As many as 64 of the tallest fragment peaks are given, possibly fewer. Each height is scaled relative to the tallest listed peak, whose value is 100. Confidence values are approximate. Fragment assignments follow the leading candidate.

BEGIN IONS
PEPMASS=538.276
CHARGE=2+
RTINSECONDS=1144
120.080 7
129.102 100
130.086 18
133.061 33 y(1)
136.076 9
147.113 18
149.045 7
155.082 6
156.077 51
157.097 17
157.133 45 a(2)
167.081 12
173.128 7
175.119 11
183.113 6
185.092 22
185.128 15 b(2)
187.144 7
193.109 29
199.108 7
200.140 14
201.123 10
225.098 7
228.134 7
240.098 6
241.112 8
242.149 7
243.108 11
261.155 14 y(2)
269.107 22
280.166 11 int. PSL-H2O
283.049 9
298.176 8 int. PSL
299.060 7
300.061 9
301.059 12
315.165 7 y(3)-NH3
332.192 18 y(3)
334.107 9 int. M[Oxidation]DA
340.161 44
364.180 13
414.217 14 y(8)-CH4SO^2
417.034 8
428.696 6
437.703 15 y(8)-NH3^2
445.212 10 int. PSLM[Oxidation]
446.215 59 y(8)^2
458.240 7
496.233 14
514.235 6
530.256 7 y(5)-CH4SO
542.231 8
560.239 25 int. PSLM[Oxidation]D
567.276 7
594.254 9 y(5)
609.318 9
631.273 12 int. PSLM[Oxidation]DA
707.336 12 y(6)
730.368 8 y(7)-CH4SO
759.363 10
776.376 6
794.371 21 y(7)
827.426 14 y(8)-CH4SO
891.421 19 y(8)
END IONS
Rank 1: LAPSLM[Oxidation]DAKN 0.99
Molecular formula: C45H78N12O16S | Theoretical neutral mass: 1074.5379 Da | Share of listed intensity explained: 39% | Cleavages seen: 7 of 9 | From protein: Glycine N-acyltransferase-like protein Keg1 (Keg1, Q9DCY0) | Observed mass: 1074.537 Da | Specificity: one end was not made by the enzyme | Residues the ladder does not order: L1-A2, M6-D7

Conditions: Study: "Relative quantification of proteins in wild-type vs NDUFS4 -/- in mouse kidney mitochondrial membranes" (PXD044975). The material is from Mus musculus. Recorded for this sample: material: kidney mitochondrial membranes; genotype: wild type; health: healthy; time: age 4-5 weeks. Proteolysis was carried out with trypsin. The spectra come from Q Exactive HF, and fragmentation was by HCD.